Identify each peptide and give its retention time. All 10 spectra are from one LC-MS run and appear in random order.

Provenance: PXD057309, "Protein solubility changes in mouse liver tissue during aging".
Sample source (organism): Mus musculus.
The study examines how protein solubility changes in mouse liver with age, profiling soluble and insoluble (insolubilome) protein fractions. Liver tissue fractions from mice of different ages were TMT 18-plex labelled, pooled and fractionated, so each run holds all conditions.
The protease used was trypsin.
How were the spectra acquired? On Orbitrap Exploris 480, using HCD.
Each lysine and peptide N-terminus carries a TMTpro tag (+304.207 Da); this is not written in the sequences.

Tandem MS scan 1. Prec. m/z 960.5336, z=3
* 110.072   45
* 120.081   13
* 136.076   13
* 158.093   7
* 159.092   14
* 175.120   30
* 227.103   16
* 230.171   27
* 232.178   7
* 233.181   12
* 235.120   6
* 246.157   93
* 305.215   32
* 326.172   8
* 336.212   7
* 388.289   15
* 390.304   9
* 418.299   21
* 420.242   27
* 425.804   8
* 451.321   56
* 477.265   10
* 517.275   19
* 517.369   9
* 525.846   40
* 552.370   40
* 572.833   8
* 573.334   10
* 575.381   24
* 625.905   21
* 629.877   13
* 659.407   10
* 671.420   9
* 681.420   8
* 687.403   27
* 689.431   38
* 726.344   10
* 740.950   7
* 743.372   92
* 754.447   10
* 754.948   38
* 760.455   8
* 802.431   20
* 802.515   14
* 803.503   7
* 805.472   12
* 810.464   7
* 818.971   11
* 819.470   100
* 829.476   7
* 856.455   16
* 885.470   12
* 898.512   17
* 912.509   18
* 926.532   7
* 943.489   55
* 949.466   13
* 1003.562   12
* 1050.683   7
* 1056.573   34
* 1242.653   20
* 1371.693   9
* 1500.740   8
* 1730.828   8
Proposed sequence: KLAEVTEEEWLSIPEVGDAR
Reliability: secure, 98%
Peak identities:
* 110.072   45 none
* 120.081   13 none
* 136.076   13 none
* 158.093   7 y1-NH3
* 159.092   14 W immonium
* 175.120   30 y1
* 227.103   16 PE internal
* 230.171   27 none
* 232.178   7 none
* 233.181   12 none
* 235.120   6 none
* 246.157   93 y2
* 305.215   32 whole tag
* 326.172   8 PEV internal
* 336.212   7 none
* 388.289   15 none
* 390.304   9 none
* 418.299   21 none
* 420.242   27 none
* 425.804   8 b2^2
* 451.321   56 none
* 477.265   10 none
* 517.275   19 y5
* 517.369   9 none
* 525.846   40 b4^2
* 552.370   40 none
* 572.833   8 none
* 573.334   10 none
* 575.381   24 b5^2
* 625.905   21 b6^2
* 629.877   13 none
* 659.407   10 none
* 671.420   9 none
* 681.420   8 b7-H2O^2
* 687.403   27 none
* 689.431   38 none
* 726.344   10 y7-NH3
* 740.950   7 none
* 743.372   92 y7
* 754.447   10 none
* 754.948   38 b8^2
* 760.455   8 none
* 802.431   20 none
* 802.515   14 none
* 803.503   7 none
* 805.472   12 none
* 810.464   7 b9-H2O^2
* 818.971   11 none
* 819.470   100 b9^2
* 829.476   7 none
* 856.455   16 y8
* 885.470   12 none
* 898.512   17 none
* 912.509   18 b10^2
* 926.532   7 none
* 943.489   55 y9
* 949.466   13 none
* 1003.562   12 b12-H2O^2
* 1050.683   7 b4
* 1056.573   34 y10
* 1242.653   20 y11
* 1371.693   9 y12
* 1500.740   8 y13
* 1730.828   8 y15
RT: 81.8 min

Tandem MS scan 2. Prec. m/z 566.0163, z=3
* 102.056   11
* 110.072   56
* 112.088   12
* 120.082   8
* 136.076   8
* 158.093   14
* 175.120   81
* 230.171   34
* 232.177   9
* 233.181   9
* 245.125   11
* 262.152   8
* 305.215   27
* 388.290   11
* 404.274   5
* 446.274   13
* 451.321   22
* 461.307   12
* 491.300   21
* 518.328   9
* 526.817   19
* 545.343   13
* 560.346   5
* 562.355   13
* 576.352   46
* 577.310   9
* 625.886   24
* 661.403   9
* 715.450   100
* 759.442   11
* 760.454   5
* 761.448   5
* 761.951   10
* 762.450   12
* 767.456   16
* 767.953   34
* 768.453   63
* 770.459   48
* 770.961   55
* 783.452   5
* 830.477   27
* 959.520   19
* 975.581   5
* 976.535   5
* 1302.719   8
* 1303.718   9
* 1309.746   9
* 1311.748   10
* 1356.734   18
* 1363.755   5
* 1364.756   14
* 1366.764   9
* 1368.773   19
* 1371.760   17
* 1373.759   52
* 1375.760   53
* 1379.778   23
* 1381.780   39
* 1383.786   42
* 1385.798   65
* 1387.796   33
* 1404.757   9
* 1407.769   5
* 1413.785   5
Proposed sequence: KEDAVVAISR
Reliability: secure, 99%
Peak identities:
* 102.056   11 E immonium
* 110.072   56 none
* 112.088   12 R-NH3 immonium
* 120.082   8 none
* 136.076   8 none
* 158.093   14 y1-NH3
* 175.120   81 y1
* 230.171   34 none
* 232.177   9 none
* 233.181   9 none
* 245.125   11 y2-NH3
* 262.152   8 y2
* 305.215   27 whole tag
* 388.290   11 none
* 404.274   5 none
* 446.274   13 y4
* 451.321   22 none
* 461.307   12 none
* 491.300   21 b3^2
* 518.328   9 none
* 526.817   19 b4^2
* 545.343   13 y5
* 560.346   5 none
* 562.355   13 none
* 576.352   46 b5^2
* 577.310   9 none
* 625.886   24 b6^2
* 661.403   9 b7^2
* 715.450   100 y7
* 759.442   11 none
* 760.454   5 none
* 761.448   5 none
* 761.951   10 none
* 762.450   12 none
* 767.456   16 none
* 767.953   34 none
* 768.453   63 none
* 770.459   48 none
* 770.961   55 none
* 783.452   5 none
* 830.477   27 y8
* 959.520   19 y9
* 975.581   5 none
* 976.535   5 none
* 1302.719   8 none
* 1303.718   9 none
* 1309.746   9 none
* 1311.748   10 none
* 1356.734   18 none
* 1363.755   5 none
* 1364.756   14 none
* 1366.764   9 none
* 1368.773   19 none
* 1371.760   17 none
* 1373.759   52 none
* 1375.760   53 none
* 1379.778   23 none
* 1381.780   39 none
* 1383.786   42 none
* 1385.798   65 none
* 1387.796   33 none
* 1404.757   9 none
* 1407.769   5 none
* 1413.785   5 none
RT: 25.2 min

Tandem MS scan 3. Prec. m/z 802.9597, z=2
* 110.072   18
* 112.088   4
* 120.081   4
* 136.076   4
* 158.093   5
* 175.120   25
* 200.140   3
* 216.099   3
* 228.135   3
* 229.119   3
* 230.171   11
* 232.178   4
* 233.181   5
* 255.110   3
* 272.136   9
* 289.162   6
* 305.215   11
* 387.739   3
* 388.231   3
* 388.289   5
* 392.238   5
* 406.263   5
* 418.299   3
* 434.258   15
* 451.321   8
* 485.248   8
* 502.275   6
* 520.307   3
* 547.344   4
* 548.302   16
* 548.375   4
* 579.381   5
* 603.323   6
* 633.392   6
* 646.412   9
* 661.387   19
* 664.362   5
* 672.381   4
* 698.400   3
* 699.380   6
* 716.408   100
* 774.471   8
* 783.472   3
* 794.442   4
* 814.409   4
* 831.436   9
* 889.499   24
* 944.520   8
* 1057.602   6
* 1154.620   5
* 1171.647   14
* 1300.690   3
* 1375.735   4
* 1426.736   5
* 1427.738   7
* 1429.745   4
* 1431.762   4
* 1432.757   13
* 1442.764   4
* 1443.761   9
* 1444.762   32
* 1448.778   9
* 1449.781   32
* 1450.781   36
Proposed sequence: ENIIDLTNVNR
Reliability: probable, 90%
Peak identities:
* 110.072   18 none
* 112.088   4 R-NH3 immonium
* 120.081   4 none
* 136.076   4 none
* 158.093   5 y1-NH3
* 175.120   25 y1
* 200.140   3 NI-CO internal
* 216.099   3 TN internal
* 228.135   3 NI internal
* 229.119   3 ID internal
* 230.171   11 none
* 232.178   4 none
* 233.181   5 none
* 255.110   3 none
* 272.136   9 y2-NH3
* 289.162   6 y2
* 305.215   11 whole tag
* 387.739   3 none
* 388.231   3 y3
* 388.289   5 none
* 392.238   5 none
* 406.263   5 a1
* 418.299   3 none
* 434.258   15 b1
* 451.321   8 none
* 485.248   8 y4-NH3
* 502.275   6 y4
* 520.307   3 a2
* 547.344   4 none
* 548.302   16 b2
* 548.375   4 none
* 579.381   5 none
* 603.323   6 y5
* 633.392   6 a3
* 646.412   9 none
* 661.387   19 b3
* 664.362   5 none
* 672.381   4 none
* 698.400   3 y6-H2O
* 699.380   6 y6-NH3
* 716.408   100 y6
* 774.471   8 b4
* 783.472   3 none
* 794.442   4 precursor-NH3^2
* 814.409   4 y7-NH3
* 831.436   9 y7
* 889.499   24 b5
* 944.520   8 y8
* 1057.602   6 y9
* 1154.620   5 y10-NH3
* 1171.647   14 y10
* 1300.690   3 none
* 1375.735   4 none
* 1426.736   5 none
* 1427.738   7 none
* 1429.745   4 none
* 1431.762   4 none
* 1432.757   13 none
* 1442.764   4 none
* 1443.761   9 none
* 1444.762   32 none
* 1448.778   9 none
* 1449.781   32 none
* 1450.781   36 none
RT: 48.3 min

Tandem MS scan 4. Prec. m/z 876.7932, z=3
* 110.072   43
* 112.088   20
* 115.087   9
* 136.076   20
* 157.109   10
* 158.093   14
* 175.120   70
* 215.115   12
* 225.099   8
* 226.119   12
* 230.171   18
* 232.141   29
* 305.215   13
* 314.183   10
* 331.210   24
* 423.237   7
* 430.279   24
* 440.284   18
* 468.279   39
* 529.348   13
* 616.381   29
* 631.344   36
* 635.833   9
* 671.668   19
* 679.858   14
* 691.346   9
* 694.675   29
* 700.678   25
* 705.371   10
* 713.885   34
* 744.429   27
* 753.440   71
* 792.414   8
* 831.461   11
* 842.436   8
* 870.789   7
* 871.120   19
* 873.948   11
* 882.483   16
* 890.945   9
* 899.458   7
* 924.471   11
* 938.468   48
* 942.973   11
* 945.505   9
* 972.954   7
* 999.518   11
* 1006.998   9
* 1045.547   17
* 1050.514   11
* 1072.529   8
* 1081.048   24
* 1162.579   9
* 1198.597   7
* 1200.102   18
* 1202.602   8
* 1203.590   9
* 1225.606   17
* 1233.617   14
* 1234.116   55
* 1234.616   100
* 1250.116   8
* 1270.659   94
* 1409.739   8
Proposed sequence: YYLSNQERPQYEHSVVVGR
Reliability: secure, 99%
Peak identities:
* 110.072   43 H immonium
* 112.088   20 R-NH3 immonium
* 115.087   9 none
* 136.076   20 Y immonium
* 157.109   10 y1-H2O
* 158.093   14 y1-NH3
* 175.120   70 y1
* 215.115   12 y2-NH3
* 225.099   8 HS internal
* 226.119   12 PQ internal
* 230.171   18 none
* 232.141   29 y2
* 305.215   13 whole tag
* 314.183   10 y3-NH3
* 331.210   24 y3
* 423.237   7 HSVV internal
* 430.279   24 y4
* 440.284   18 a1
* 468.279   39 b1
* 529.348   13 y5
* 616.381   29 y6
* 631.344   36 b2
* 635.833   9 y11^2
* 671.668   19 none
* 679.858   14 b8^2
* 691.346   9 none
* 694.675   29 none
* 700.678   25 none
* 705.371   10 y12-NH3^2
* 713.885   34 y12^2
* 744.429   27 b3
* 753.440   71 y7
* 792.414   8 b10^2
* 831.461   11 b4
* 842.436   8 y14^2
* 870.789   7 precursor-H2O^3
* 871.120   19 precursor-NH3^3
* 873.948   11 b11^2
* 882.483   16 y8
* 890.945   9 y15-NH3^2
* 899.458   7 y15^2
* 924.471   11 none
* 938.468   48 b12^2
* 942.973   11 y16^2
* 945.505   9 b5
* 972.954   7 none
* 999.518   11 y17^2
* 1006.998   9 b13^2
* 1045.547   17 y9
* 1050.514   11 b14^2
* 1072.529   8 y18-NH3^2
* 1081.048   24 y18^2
* 1162.579   9 none
* 1198.597   7 none
* 1200.102   18 none
* 1202.602   8 b7
* 1203.590   9 none
* 1225.606   17 none
* 1233.617   14 none
* 1234.116   55 none
* 1234.616   100 none
* 1250.116   8 none
* 1270.659   94 y11
* 1409.739   8 y12-NH3
RT: 26.6 min

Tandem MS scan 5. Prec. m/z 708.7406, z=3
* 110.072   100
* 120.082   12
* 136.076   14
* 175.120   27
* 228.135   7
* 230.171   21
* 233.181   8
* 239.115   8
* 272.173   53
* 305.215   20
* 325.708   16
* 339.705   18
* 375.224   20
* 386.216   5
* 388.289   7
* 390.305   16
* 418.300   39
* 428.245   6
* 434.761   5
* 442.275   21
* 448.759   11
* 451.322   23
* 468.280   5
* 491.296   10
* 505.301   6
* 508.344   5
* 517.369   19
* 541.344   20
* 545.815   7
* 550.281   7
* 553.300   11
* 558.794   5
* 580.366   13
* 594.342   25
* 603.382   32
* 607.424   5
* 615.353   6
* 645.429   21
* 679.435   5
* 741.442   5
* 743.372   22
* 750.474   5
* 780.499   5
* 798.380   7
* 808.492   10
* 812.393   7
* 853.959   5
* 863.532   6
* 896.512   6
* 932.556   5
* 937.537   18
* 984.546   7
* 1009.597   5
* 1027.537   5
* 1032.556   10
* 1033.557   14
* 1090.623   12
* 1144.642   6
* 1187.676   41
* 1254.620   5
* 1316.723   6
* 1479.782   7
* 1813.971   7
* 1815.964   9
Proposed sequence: LVQYEPPQEEKR
Reliability: secure, 99%
Peak identities:
* 110.072   100 none
* 120.082   12 none
* 136.076   14 Y immonium
* 175.120   27 y1
* 228.135   7 none
* 230.171   21 none
* 233.181   8 none
* 239.115   8 none
* 272.173   53 none
* 305.215   20 whole tag
* 325.708   16 none
* 339.705   18 none
* 375.224   20 none
* 386.216   5 none
* 388.289   7 none
* 390.305   16 a1
* 418.300   39 b1
* 428.245   6 none
* 434.761   5 none
* 442.275   21 none
* 448.759   11 none
* 451.322   23 none
* 468.280   5 none
* 491.296   10 none
* 505.301   6 none
* 508.344   5 none
* 517.369   19 b2
* 541.344   20 none
* 545.815   7 y6^2
* 550.281   7 none
* 553.300   11 none
* 558.794   5 none
* 580.366   13 none
* 594.342   25 y7^2
* 603.382   32 none
* 607.424   5 y2
* 615.353   6 none
* 645.429   21 b3
* 679.435   5 none
* 741.442   5 none
* 743.372   22 none
* 750.474   5 none
* 780.499   5 a4
* 798.380   7 none
* 808.492   10 b4
* 812.393   7 none
* 853.959   5 y11^2
* 863.532   6 none
* 896.512   6 none
* 932.556   5 none
* 937.537   18 b5
* 984.546   7 none
* 1009.597   5 none
* 1027.537   5 none
* 1032.556   10 none
* 1033.557   14 none
* 1090.623   12 y6
* 1144.642   6 none
* 1187.676   41 y7
* 1254.620   5 none
* 1316.723   6 y8
* 1479.782   7 y9
* 1813.971   7 none
* 1815.964   9 none
RT: 29.5 min

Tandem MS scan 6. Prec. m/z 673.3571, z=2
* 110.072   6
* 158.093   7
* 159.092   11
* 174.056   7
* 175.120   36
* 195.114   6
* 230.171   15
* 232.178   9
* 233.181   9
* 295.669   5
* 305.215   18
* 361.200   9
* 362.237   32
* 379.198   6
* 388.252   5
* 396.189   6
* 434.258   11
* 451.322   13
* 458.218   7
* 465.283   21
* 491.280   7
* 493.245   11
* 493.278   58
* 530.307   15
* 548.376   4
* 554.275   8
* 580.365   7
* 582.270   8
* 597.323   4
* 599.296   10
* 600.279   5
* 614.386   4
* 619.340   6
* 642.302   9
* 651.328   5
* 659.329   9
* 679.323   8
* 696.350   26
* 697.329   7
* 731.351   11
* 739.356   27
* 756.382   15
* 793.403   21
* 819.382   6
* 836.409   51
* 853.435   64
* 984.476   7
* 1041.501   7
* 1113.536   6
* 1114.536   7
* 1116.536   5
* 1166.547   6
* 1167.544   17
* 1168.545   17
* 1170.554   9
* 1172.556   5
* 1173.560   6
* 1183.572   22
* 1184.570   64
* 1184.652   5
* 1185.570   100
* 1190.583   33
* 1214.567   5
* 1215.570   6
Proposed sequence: GMPPPSNWR
Reliability: secure, 99%
Peak identities:
* 110.072   6 none
* 158.093   7 y1-NH3
* 159.092   11 W immonium
* 174.056   7 none
* 175.120   36 y1
* 195.114   6 none
* 230.171   15 none
* 232.178   9 none
* 233.181   9 none
* 295.669   5 none
* 305.215   18 whole tag
* 361.200   9 y2
* 362.237   32 b1
* 379.198   6 PPPS internal
* 388.252   5 none
* 396.189   6 PPSN internal
* 434.258   11 none
* 451.322   13 none
* 458.218   7 y3-NH3
* 465.283   21 a2
* 491.280   7 none
* 493.245   11 PPPSN internal
* 493.278   58 b2
* 530.307   15 none
* 548.376   4 none
* 554.275   8 none
* 580.365   7 none
* 582.270   8 PPSNW internal
* 597.323   4 none
* 599.296   10 none
* 600.279   5 none
* 614.386   4 none
* 619.340   6 none
* 642.302   9 y5-NH3
* 651.328   5 none
* 659.329   9 y5
* 679.323   8 PPPSNW internal
* 696.350   26 none
* 697.329   7 none
* 731.351   11 none
* 739.356   27 y6-NH3
* 756.382   15 y6
* 793.403   21 none
* 819.382   6 none
* 836.409   51 y7-NH3
* 853.435   64 y7
* 984.476   7 y8
* 1041.501   7 none
* 1113.536   6 none
* 1114.536   7 none
* 1116.536   5 none
* 1166.547   6 none
* 1167.544   17 none
* 1168.545   17 none
* 1170.554   9 none
* 1172.556   5 none
* 1173.560   6 none
* 1183.572   22 none
* 1184.570   64 none
* 1184.652   5 none
* 1185.570   100 none
* 1190.583   33 none
* 1214.567   5 none
* 1215.570   6 none
RT: 23.5 min

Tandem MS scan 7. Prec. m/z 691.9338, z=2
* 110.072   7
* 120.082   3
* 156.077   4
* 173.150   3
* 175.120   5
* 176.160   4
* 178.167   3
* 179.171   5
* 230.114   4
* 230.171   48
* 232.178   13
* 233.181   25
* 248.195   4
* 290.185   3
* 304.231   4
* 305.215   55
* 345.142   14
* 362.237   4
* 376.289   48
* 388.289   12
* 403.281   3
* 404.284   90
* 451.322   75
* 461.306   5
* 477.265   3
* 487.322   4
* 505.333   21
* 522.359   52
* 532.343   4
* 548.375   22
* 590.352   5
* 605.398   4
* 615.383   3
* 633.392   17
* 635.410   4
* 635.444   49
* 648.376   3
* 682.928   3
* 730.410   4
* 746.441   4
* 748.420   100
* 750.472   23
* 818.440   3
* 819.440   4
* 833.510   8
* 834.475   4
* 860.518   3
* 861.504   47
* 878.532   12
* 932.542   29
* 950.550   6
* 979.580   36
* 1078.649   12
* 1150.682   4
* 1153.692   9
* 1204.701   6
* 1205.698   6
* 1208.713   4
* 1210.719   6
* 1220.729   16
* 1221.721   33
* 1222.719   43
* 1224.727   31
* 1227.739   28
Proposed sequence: VTQDLAK
Reliability: secure, 99%
Peak identities:
* 110.072   7 none
* 120.082   3 none
* 156.077   4 none
* 173.150   3 none
* 175.120   5 none
* 176.160   4 none
* 178.167   3 none
* 179.171   5 none
* 230.114   4 TQ internal
* 230.171   48 none
* 232.178   13 none
* 233.181   25 none
* 248.195   4 none
* 290.185   3 none
* 304.231   4 none
* 305.215   55 whole tag
* 345.142   14 TQD internal
* 362.237   4 none
* 376.289   48 a1
* 388.289   12 none
* 403.281   3 none
* 404.284   90 b1
* 451.322   75 y1
* 461.306   5 none
* 477.265   3 none
* 487.322   4 b2-H2O
* 505.333   21 b2
* 522.359   52 y2
* 532.343   4 none
* 548.375   22 none
* 590.352   5 none
* 605.398   4 a3
* 615.383   3 b3-H2O
* 633.392   17 b3
* 635.410   4 none
* 635.444   49 y3
* 648.376   3 none
* 682.928   3 precursor-H2O^2
* 730.410   4 b4-H2O
* 746.441   4 none
* 748.420   100 b4
* 750.472   23 y4
* 818.440   3 none
* 819.440   4 none
* 833.510   8 a5
* 834.475   4 none
* 860.518   3 y5-H2O
* 861.504   47 b5
* 878.532   12 y5
* 932.542   29 b6
* 950.550   6 none
* 979.580   36 y6
* 1078.649   12 none
* 1150.682   4 none
* 1153.692   9 none
* 1204.701   6 none
* 1205.698   6 none
* 1208.713   4 none
* 1210.719   6 none
* 1220.729   16 none
* 1221.721   33 none
* 1222.719   43 none
* 1224.727   31 none
* 1227.739   28 none
RT: 26.9 min

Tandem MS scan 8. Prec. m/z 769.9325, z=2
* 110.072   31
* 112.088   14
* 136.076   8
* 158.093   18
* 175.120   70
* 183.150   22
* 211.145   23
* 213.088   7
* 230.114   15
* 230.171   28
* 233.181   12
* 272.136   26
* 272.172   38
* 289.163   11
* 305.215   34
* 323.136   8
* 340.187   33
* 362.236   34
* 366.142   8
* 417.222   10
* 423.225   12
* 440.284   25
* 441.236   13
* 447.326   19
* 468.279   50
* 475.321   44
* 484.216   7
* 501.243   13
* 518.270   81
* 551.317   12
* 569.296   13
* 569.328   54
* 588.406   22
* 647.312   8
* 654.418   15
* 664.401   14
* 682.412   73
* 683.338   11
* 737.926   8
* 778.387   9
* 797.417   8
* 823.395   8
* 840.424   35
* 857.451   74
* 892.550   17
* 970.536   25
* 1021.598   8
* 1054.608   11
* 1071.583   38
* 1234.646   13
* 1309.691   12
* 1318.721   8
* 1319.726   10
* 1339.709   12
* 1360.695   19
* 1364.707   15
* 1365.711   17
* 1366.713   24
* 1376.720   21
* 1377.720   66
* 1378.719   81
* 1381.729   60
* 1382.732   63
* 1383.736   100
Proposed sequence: YTLPLETQNR
Reliability: secure, 99%
Peak identities:
* 110.072   31 none
* 112.088   14 R-NH3 immonium
* 136.076   8 Y immonium
* 158.093   18 y1-NH3
* 175.120   70 y1
* 183.150   22 LP-CO internal
* 211.145   23 LP internal
* 213.088   7 none
* 230.114   15 TQ internal
* 230.171   28 none
* 233.181   12 none
* 272.136   26 y2-NH3
* 272.172   38 none
* 289.163   11 y2
* 305.215   34 whole tag
* 323.136   8 none
* 340.187   33 PLE internal
* 362.236   34 none
* 366.142   8 none
* 417.222   10 y3
* 423.225   12 none
* 440.284   25 a1
* 441.236   13 PLET internal
* 447.326   19 none
* 468.279   50 b1
* 475.321   44 none
* 484.216   7 none
* 501.243   13 y4-NH3
* 518.270   81 y4
* 551.317   12 b2-H2O
* 569.296   13 PLETQ internal
* 569.328   54 b2
* 588.406   22 none
* 647.312   8 y5
* 654.418   15 a3
* 664.401   14 b3-H2O
* 682.412   73 b3
* 683.338   11 PLETQN internal
* 737.926   8 none
* 778.387   9 none
* 797.417   8 none
* 823.395   8 none
* 840.424   35 y7-NH3
* 857.451   74 y7
* 892.550   17 b5
* 970.536   25 y8
* 1021.598   8 b6
* 1054.608   11 none
* 1071.583   38 y9
* 1234.646   13 none
* 1309.691   12 none
* 1318.721   8 none
* 1319.726   10 none
* 1339.709   12 none
* 1360.695   19 none
* 1364.707   15 none
* 1365.711   17 none
* 1366.713   24 none
* 1376.720   21 none
* 1377.720   66 none
* 1378.719   81 none
* 1381.729   60 none
* 1382.732   63 none
* 1383.736   100 none
RT: 35.9 min

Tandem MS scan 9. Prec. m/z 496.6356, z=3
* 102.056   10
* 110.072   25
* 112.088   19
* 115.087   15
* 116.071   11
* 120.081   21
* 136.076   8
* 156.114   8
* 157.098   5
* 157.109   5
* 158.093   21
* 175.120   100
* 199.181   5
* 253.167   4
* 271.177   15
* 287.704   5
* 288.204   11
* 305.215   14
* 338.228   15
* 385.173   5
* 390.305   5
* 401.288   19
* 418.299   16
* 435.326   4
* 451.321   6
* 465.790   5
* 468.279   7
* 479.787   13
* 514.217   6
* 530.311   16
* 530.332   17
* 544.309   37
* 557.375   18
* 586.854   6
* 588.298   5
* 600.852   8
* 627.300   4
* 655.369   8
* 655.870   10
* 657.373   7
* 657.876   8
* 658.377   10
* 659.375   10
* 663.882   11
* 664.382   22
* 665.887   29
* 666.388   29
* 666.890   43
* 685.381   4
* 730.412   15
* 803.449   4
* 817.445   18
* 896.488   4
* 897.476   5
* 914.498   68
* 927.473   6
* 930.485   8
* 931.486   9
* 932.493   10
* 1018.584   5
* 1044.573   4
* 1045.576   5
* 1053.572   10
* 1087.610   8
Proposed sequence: LRPSAEELLR
Reliability: secure, 99%
Peak identities:
* 102.056   10 E immonium
* 110.072   25 none
* 112.088   19 R-NH3 immonium
* 115.087   15 none
* 116.071   11 none
* 120.081   21 none
* 136.076   8 none
* 156.114   8 none
* 157.098   5 none
* 157.109   5 y1-H2O
* 158.093   21 y1-NH3
* 175.120   100 y1
* 199.181   5 none
* 253.167   4 none
* 271.177   15 y2-NH3
* 287.704   5 b2^2
* 288.204   11 y2
* 305.215   14 whole tag
* 338.228   15 none
* 385.173   5 PSAE internal
* 390.305   5 a1
* 401.288   19 y3
* 418.299   16 b1
* 435.326   4 none
* 451.321   6 none
* 465.790   5 none
* 468.279   7 none
* 479.787   13 b6^2
* 514.217   6 PSAEE internal
* 530.311   16 none
* 530.332   17 y4
* 544.309   37 b7^2
* 557.375   18 b2-NH3
* 586.854   6 none
* 588.298   5 none
* 600.852   8 b8^2
* 627.300   4 PSAEEL internal
* 655.369   8 none
* 655.870   10 none
* 657.373   7 none
* 657.876   8 none
* 658.377   10 none
* 659.375   10 y5
* 663.882   11 none
* 664.382   22 none
* 665.887   29 none
* 666.388   29 none
* 666.890   43 none
* 685.381   4 none
* 730.412   15 y6
* 803.449   4 none
* 817.445   18 y7
* 896.488   4 y8-H2O
* 897.476   5 y8-NH3
* 914.498   68 y8
* 927.473   6 none
* 930.485   8 none
* 931.486   9 none
* 932.493   10 none
* 1018.584   5 none
* 1044.573   4 none
* 1045.576   5 none
* 1053.572   10 y9-NH3
* 1087.610   8 b7
RT: 32.5 min

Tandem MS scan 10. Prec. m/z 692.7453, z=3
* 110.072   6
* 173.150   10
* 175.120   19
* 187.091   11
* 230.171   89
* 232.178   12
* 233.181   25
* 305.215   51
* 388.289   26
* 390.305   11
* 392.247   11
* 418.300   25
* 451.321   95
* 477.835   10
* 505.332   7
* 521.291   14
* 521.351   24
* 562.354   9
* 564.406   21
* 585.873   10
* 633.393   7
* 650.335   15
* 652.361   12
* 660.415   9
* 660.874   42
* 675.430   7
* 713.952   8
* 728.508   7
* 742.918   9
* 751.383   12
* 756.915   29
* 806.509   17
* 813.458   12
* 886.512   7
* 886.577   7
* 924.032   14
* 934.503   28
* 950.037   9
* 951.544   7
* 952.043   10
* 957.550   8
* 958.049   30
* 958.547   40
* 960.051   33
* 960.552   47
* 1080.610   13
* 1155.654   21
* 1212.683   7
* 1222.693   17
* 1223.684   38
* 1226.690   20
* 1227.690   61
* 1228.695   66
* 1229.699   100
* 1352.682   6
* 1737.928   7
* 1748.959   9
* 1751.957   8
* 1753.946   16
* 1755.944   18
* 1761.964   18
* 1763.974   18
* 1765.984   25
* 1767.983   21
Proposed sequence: SEETSKNQIK
Reliability: secure, 99%
Peak identities:
* 110.072   6 none
* 173.150   10 none
* 175.120   19 none
* 187.091   11 none
* 230.171   89 none
* 232.178   12 none
* 233.181   25 none
* 305.215   51 whole tag
* 388.289   26 none
* 390.305   11 none
* 392.247   11 b1
* 418.300   25 none
* 451.321   95 y1
* 477.835   10 none
* 505.332   7 none
* 521.291   14 b2
* 521.351   24 none
* 562.354   9 none
* 564.406   21 y2
* 585.873   10 none
* 633.393   7 none
* 650.335   15 b3
* 652.361   12 none
* 660.415   9 none
* 660.874   42 none
* 675.430   7 none
* 713.952   8 y7^2
* 728.508   7 none
* 742.918   9 none
* 751.383   12 b4
* 756.915   29 b8^2
* 806.509   17 y4
* 813.458   12 b9^2
* 886.512   7 none
* 886.577   7 none
* 924.032   14 none
* 934.503   28 none
* 950.037   9 none
* 951.544   7 none
* 952.043   10 none
* 957.550   8 none
* 958.049   30 none
* 958.547   40 none
* 960.051   33 none
* 960.552   47 none
* 1080.610   13 none
* 1155.654   21 none
* 1212.683   7 none
* 1222.693   17 none
* 1223.684   38 none
* 1226.690   20 none
* 1227.690   61 none
* 1228.695   66 none
* 1229.699   100 none
* 1352.682   6 none
* 1737.928   7 none
* 1748.959   9 none
* 1751.957   8 none
* 1753.946   16 none
* 1755.944   18 none
* 1761.964   18 none
* 1763.974   18 none
* 1765.984   25 none
* 1767.983   21 none
RT: 14.8 min